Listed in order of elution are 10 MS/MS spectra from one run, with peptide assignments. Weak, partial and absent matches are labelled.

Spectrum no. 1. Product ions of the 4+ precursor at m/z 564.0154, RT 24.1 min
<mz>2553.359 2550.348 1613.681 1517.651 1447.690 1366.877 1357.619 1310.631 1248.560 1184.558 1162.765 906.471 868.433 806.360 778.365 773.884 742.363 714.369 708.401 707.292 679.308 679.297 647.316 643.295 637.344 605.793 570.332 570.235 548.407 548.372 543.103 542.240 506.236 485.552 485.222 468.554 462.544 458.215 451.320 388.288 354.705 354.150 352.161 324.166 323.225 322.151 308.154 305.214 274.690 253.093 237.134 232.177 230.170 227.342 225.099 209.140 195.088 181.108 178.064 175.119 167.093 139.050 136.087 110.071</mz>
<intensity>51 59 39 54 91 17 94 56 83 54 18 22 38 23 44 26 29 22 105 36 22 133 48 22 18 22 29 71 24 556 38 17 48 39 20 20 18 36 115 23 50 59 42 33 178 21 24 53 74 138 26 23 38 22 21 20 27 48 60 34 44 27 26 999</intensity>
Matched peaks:
110.071: H immonium
167.093: int(GH-CO)
195.088: int(GH)
209.140: int(HV-CO)
225.099: a2
237.134: int(HV)
253.093: b2
274.690: y2^2
305.214: cleaved tag
324.166: a3
352.161: b3
354.150: b6^2
354.705: y3^2
451.320: y1
462.544: b12^3
506.236: b5-CH4SO
542.240: a5
548.372: y2
570.235: b5
643.295: b6-CH4SO
679.297: a6
707.292: b6
708.401: y3
742.363: b7-CH4SO
773.884: y10^2
778.365: a7
806.360: b7
868.433: y4
1184.558: b11-CH4SO
1248.560: b11
1310.631: y8
1447.690: y9
First choice: HDVM(ox)AHVHTFGHC(cam)C(cam)PK(tmtpro)
Conf.: very high, 99%
Formula: C90[13C]7H146N28[15N]2O26S3
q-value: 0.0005
Stretches of unproven order: H1-D2, M4-A5, T9-G11

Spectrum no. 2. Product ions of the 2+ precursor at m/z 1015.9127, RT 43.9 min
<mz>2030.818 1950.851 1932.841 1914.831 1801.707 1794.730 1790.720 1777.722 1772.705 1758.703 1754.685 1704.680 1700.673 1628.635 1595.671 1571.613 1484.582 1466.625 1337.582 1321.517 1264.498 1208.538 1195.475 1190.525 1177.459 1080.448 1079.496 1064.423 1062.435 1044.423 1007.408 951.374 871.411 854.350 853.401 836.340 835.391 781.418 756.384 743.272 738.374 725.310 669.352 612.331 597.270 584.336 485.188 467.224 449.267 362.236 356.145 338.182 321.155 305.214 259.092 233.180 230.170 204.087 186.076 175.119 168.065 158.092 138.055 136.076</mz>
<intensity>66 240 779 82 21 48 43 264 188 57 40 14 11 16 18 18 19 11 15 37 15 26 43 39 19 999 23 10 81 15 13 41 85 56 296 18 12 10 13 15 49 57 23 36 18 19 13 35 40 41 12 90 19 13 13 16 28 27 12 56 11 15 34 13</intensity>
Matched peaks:
136.076: Y immonium
158.092: y1-NH3
175.119: y1
259.092: int(EE)
305.214: cleaved tag
321.155: y2-NH3
338.182: y2
356.145: int(PEE)
362.236: b1
449.267: b2
467.224: y3
485.188: int(PEEE)
584.336: a3
612.331: b3
669.352: b4
725.310: y5
738.374: b5-H3PO4
743.272: int(PEEEEE)
853.401: b6-H3PO4
854.350: y6
951.374: b6
1007.408: precursor-NH3^2
1062.435: y8-H2O
1079.496: b8-H3PO4
1080.448: y8
1195.475: y9
1208.538: b9-H3PO4
1264.498: y10-H3PO4
1321.517: y11-H3PO4
1337.582: b10-H3PO4
1466.625: b11-H3PO4
1484.582: y12-H3PO4
1571.613: y13-H3PO4
1595.671: b12-H3PO4
2030.818: precursor
First choice: (tmtpro)-GSYGS(ph)DPEEEEEYR
Conf.: very high, 99%
Formula: C76[13C]7H121N18[15N]2O37P
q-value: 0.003
Stretches of unproven order: P7-E8

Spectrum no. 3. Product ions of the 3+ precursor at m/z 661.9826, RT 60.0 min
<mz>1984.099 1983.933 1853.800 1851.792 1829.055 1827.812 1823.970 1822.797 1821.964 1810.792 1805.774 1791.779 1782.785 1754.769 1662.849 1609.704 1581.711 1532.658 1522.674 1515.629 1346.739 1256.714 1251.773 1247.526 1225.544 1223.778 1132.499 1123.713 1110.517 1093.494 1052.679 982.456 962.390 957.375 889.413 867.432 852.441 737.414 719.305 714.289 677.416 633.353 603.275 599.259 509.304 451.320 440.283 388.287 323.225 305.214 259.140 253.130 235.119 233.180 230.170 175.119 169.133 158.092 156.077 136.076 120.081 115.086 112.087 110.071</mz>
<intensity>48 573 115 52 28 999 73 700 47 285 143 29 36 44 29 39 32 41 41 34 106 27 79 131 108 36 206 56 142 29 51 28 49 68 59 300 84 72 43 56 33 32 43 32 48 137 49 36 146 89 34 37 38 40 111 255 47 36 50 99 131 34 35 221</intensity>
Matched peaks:
112.087: R-NH3 immonium
120.081: F immonium
136.076: Y immonium
158.092: y1-NH3
175.119: y1
259.140: y2-NH3
305.214: cleaved tag
509.304: b2
737.414: b4
852.441: b5
867.432: y7
1132.499: y9
1247.526: y10
1515.629: y13-NH3
1522.674: b10
1532.658: y13
1581.711: a11
1609.704: b11
1983.933: precursor
First choice: (tmtpro)-FGIDDQDYQNSVTR plus a sodium ion in place of a proton (+21.982 Da), site not determined
Conf.: high, 90%

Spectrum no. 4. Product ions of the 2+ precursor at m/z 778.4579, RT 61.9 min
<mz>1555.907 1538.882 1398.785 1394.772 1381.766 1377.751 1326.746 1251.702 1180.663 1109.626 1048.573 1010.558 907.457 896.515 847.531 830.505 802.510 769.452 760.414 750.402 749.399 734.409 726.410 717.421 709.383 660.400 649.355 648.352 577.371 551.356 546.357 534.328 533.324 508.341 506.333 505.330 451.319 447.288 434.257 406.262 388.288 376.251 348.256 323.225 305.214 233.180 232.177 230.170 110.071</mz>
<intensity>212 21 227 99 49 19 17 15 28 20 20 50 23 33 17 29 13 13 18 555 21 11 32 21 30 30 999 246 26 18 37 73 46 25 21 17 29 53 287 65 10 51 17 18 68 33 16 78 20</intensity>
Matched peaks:
305.214: cleaved tag
348.256: a1
376.251: b1
447.288: b2
451.319: y1
508.341: y2
546.357: b3
660.400: b4
709.383: y3-NH3
717.421: b5
726.410: y3
769.452: precursor-H2O^2
802.510: a6
830.505: b6
896.515: y5
1010.558: y6
1048.573: b7
1109.626: y7
1180.663: y8
1555.907: precursor
First choice: (tmtpro)-AAVNGLW(diox)GK(tmtpro)
Conf.: low, 40%

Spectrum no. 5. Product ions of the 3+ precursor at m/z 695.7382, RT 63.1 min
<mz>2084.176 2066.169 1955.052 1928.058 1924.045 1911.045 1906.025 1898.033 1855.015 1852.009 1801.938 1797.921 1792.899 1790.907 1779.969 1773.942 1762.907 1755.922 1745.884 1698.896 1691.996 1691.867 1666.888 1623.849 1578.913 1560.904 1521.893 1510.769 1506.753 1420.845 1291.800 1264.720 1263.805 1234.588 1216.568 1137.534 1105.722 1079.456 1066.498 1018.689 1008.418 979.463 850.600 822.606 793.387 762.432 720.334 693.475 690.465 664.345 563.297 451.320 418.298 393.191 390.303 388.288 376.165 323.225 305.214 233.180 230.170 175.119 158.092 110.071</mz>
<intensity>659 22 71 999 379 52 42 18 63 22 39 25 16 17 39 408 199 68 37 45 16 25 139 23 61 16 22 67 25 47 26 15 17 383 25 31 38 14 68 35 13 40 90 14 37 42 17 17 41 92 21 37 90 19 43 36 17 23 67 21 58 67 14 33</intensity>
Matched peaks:
158.092: y1-NH3
175.119: y1
305.214: cleaved tag
376.165: y3-NH3
390.303: a1
393.191: y3
418.298: b1
563.297: y5
664.345: y6
793.387: y7
822.606: a2
850.600: b2
979.463: y8
1018.689: b4
1066.498: y9
1105.722: b5
1137.534: y10
1216.568: y11-H2O
1234.588: y11
1263.805: a6
1291.800: b6
1420.845: b7
1521.893: b8
1560.904: b9-H2O
1578.913: b9
1666.888: y12
1691.996: b10
2084.176: precursor
First choice: (tmtpro)-IK(tmtpro)PASWETGISMR as its M+1 isotope
Conf.: high, 90%
Formula: C81[13C]14H156N20[15N]4O25S
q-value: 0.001
Stretches of unproven order: S11-M12

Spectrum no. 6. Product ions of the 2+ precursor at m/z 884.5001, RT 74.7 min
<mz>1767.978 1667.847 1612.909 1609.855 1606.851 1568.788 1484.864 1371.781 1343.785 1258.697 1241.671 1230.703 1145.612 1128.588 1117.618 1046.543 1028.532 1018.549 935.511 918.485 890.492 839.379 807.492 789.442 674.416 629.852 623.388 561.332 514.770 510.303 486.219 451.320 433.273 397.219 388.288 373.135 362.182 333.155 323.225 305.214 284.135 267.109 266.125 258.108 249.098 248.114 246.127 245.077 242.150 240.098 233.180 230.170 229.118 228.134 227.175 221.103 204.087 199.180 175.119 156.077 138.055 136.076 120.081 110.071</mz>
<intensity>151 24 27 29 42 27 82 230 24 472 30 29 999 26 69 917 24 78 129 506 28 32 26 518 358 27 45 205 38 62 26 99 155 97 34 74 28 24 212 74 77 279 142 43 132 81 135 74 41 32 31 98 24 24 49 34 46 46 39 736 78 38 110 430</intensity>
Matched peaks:
110.071: H immonium
156.077: y1
199.180: int(LL-CO)
227.175: int(LL)
228.134: int(QV)
229.118: int(LD)
240.098: int(EQ-H2O)
242.150: int(QL)
245.077: int(DE)
258.108: int(EQ)
266.125: y2-H2O
267.109: y2-NH3
284.135: y2
305.214: cleaved tag
373.135: int(DEQ)
397.219: y3
433.273: b1
486.219: int(QLDE)
510.303: y4
561.332: b2
623.388: y5
674.416: b3
789.442: b4
890.492: a5
918.485: b5
1018.549: a6
1028.532: b6-H2O
1046.543: b6
1117.618: a7
1128.588: b7-NH3
1145.612: b7
1230.703: a8
1241.671: b8-NH3
1258.697: b8
1343.785: a9
1371.781: b9
1484.864: b10
1612.909: b11
First choice: (tmtpro)-QQLDEQVLLLQH
Conf.: very high, 99%
Formula: C72[13C]7H131N19[15N]2O24
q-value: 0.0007
Stretches of unproven order: none

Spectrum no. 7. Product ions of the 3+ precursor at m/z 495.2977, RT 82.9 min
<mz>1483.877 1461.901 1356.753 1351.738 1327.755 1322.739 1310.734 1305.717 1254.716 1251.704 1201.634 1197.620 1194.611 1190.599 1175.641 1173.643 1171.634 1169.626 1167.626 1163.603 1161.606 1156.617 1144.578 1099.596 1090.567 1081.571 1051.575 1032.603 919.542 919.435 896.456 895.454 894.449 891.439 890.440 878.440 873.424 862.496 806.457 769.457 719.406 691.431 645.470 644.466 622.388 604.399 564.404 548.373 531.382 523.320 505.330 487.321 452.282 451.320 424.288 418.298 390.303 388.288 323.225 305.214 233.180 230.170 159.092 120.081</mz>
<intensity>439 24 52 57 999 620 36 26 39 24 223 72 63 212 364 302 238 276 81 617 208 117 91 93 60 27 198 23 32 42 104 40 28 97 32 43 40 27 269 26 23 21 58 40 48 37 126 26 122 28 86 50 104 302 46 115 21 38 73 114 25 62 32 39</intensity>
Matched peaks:
120.081: F immonium
305.214: cleaved tag
424.288: a1
451.320: y1
452.282: b1
523.320: b2
622.388: b3
769.457: b4
862.496: y4
1032.603: y6
1483.877: precursor
First choice: (tmtpro)-FAVFIEK(tmtpro) and a sodium ion in place of a proton (+21.982 Da), position not fixed by the fragments
Conf.: very low, 25%
Other contenders: (tmtpro)-FVAFYTK(tmtpro) (very low, 10%)
Another sequence also explains some of the peaks.

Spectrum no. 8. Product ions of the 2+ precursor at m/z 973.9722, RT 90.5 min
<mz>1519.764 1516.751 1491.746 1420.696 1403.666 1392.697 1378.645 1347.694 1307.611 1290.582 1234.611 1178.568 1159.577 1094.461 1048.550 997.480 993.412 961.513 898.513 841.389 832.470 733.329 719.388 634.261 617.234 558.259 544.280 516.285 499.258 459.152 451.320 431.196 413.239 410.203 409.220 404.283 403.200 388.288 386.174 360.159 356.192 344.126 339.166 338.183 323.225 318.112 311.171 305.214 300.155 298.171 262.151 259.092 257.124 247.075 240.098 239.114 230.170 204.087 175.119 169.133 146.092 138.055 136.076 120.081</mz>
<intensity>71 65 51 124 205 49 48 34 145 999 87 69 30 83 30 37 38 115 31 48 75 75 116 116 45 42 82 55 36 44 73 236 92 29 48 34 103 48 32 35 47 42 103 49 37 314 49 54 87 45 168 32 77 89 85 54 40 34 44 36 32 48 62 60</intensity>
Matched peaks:
175.119: y1
247.075: b2
262.151: y2
300.155: int(DAL)
318.112: b3
360.159: int(MEV)
403.200: a4
413.239: int(DALI)
431.196: b4
516.285: a5
544.280: b5
558.259: int(PVTME)
617.234: y5-NH3
634.261: y5
733.329: y6
993.412: y8
1094.461: y9
1290.582: y11
1403.666: y12
1516.751: y13
First choice: MDALIIPVTMEVPC(cam)DSR
Conf.: very high, 99%
Formula: C82H139N21O27S3
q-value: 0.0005
Stretches of unproven order: M1-D2, P7-V8, M10-E11, P13-D15

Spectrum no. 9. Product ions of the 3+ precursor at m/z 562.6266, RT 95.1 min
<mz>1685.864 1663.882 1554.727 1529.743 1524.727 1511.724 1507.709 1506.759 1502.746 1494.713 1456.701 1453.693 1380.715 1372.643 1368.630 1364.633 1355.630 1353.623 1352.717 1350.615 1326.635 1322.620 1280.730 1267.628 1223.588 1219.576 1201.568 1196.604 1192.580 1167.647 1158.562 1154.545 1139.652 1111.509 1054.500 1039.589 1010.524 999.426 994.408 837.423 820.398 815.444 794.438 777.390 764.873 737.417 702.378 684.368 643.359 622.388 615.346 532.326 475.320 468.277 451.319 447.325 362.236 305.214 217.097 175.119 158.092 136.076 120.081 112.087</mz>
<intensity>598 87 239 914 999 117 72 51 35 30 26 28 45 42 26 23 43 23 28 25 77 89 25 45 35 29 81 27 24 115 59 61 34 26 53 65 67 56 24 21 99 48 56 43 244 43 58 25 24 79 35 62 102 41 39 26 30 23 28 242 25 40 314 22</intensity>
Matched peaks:
112.087: R-NH3 immonium
120.081: F immonium
136.076: Y immonium
158.092: y1-NH3
175.119: y1
305.214: cleaved tag
468.277: b1
532.326: y4
615.346: b2
684.368: b3-H2O
702.378: b3
820.398: y7-NH3
837.423: y7
1054.500: y9-NH3
1154.545: b7
1201.568: y10-NH3
1267.628: b8
1352.717: a9
1380.715: b9
1685.864: precursor
First choice: (tmtpro)-YFSFPGELLMR plus a sodium ion in place of a proton (+21.982 Da), site not determined
Conf.: high, 90%

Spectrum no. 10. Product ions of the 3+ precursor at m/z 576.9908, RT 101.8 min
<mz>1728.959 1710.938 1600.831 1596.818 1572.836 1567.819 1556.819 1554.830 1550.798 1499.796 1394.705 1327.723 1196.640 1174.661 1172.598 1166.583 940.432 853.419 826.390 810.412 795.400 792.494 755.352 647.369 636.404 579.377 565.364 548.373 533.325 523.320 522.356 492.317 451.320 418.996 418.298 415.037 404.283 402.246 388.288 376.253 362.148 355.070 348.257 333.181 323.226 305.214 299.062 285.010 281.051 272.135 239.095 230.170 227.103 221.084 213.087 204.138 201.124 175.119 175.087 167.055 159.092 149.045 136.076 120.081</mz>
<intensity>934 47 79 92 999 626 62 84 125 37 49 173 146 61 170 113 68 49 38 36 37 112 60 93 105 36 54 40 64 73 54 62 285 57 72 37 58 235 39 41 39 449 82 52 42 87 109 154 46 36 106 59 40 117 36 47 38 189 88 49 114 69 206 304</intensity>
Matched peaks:
120.081: F immonium
175.119: y1
272.135: y2-NH3
305.214: cleaved tag
402.246: y3
418.298: b1
533.325: b2
647.369: b3
853.419: y7-NH3
1196.640: y10
1327.723: b9
1728.959: precursor
First choice: (tmtpro)-LDNLVAIFDINR with a sodium ion in place of a proton (+21.982 Da) (unlocalised)
Conf.: very low, 30%

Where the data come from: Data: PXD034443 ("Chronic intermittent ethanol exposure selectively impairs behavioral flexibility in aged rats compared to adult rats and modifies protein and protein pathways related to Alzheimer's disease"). Origin (species): Rattus norvegicus. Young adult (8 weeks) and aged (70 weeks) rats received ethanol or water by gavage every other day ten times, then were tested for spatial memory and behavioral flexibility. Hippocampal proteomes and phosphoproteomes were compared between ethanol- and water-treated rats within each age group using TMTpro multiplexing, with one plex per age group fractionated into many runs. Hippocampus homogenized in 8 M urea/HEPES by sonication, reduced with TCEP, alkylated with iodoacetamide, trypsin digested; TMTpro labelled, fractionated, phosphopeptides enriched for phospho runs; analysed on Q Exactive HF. Experimental condition: material: hippocampus; time: young adult (8 weeks old at start); tmt mix: ethanol gavage and water gavage rats; fraction: 18. Proteins were proteolysed with trypsin. Spectrometer: Q Exactive HF.